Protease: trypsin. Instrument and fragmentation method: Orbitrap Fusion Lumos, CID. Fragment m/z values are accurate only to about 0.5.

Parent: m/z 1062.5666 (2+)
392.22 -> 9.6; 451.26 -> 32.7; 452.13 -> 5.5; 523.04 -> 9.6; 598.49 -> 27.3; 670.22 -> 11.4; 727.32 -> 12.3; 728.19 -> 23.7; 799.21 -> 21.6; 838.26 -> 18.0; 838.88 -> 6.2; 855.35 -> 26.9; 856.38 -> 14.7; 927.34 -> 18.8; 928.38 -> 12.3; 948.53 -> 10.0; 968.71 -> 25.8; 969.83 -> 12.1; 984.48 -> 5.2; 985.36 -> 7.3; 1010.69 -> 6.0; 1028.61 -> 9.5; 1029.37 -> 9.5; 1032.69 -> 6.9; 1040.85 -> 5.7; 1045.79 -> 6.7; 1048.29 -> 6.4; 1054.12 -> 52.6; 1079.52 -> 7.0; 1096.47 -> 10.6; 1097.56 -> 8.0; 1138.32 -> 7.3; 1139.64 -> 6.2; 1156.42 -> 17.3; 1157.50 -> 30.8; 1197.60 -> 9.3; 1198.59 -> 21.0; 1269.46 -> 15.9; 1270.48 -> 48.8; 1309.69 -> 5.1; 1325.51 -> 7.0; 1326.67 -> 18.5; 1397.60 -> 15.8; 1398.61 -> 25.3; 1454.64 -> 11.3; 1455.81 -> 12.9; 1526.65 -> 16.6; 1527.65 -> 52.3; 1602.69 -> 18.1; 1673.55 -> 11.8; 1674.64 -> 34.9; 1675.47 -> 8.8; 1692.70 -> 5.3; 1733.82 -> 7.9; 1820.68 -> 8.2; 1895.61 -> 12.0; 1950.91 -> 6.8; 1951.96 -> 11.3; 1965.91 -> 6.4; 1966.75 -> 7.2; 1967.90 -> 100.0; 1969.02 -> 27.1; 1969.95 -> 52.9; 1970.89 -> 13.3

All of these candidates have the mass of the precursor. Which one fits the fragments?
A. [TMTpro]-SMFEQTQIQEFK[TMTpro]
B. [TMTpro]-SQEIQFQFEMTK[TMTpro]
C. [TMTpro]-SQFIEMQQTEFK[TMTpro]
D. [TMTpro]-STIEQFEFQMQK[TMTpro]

The answer is A.

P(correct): 99%
Matched peaks: 451.26 is y1, 855.35 is y4, 799.21 is b4, 927.34 is b5, 1156.42 is b7, 1526.65 is b10, 1269.46 is b8, 1397.60 is b9, 856.38 is y4 iso1, 727.32 is y3, 928.38 is b5 iso1, 670.22 is b3, 1454.64 is y9, 1096.47 is y6, 523.04 is b2, 392.22 is b1, 1197.60 is y7, 1097.56 is y6 iso1, 1138.32 is b7-H2O, 1079.52 is y6-NH3, 1325.51 is y8, 452.13 is y1 iso1